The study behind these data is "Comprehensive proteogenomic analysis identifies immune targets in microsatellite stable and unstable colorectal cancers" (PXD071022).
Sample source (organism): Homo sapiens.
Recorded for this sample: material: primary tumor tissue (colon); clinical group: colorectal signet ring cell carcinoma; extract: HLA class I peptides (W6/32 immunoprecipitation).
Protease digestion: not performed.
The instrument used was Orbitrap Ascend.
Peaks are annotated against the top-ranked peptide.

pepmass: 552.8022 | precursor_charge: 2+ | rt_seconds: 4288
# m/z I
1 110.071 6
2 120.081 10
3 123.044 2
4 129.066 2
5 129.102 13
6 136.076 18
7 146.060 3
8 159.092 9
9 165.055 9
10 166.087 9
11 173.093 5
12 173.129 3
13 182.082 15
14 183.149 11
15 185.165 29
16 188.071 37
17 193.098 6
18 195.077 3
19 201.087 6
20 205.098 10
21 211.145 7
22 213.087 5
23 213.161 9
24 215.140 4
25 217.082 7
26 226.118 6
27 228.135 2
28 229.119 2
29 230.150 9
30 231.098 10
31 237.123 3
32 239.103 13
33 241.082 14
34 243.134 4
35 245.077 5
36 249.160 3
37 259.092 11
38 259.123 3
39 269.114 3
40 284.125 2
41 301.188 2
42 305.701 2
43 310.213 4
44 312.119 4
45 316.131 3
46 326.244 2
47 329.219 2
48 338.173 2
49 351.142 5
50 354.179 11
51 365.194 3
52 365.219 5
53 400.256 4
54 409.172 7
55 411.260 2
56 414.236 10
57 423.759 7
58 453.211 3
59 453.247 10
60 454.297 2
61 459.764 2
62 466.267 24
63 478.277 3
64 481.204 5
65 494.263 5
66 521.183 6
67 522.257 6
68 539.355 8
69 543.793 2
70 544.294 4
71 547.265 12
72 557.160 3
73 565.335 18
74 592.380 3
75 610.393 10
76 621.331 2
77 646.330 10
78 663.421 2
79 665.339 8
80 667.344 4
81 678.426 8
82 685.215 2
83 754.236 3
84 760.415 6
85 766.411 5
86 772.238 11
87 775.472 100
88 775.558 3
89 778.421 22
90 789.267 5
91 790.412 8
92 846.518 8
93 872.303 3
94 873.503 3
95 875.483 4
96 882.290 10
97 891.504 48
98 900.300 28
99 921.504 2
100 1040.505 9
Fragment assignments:
166.087	y1 +F
237.123	y2 +A
365.219	y3 +K
466.267	y4 +T
565.335	y5 +V
678.426	y6 +L
775.472	y7 +P
846.518	y8 +A
423.759	y8^2+
259.092	b2 +EE
241.082	b2-18
312.119	b3-18
409.172	b4-18
522.257	b5-18
621.331	b6-18
921.504	b9-18
231.098	a2
543.793	precursor-18^2+
301.188	int TKA
310.213	int PLV
329.219	int VTK
400.256	int VTKA
411.260	int PLVT
539.355	int PLVTK
610.393	int PLVTKA
120.081	immonium F
Best hit: EEAPLVTKAF (confidence 0.99)
Modified residues: none
Share of listed intensity explained: 33%
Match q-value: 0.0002
Protein match: Tether containing UBX domain for GLUT4 (ASPSCR1, Q9BZE9)
Organism: Homo sapiens
Precursor neutral mass: 1103.590 Da
Probably mixed in: AEIPQQVVGY (2+, m/z 552.29): y1 182.082, b2 201.087, y2 239.103, y3 338.173, b6 667.344, b7 766.411, y7 790.412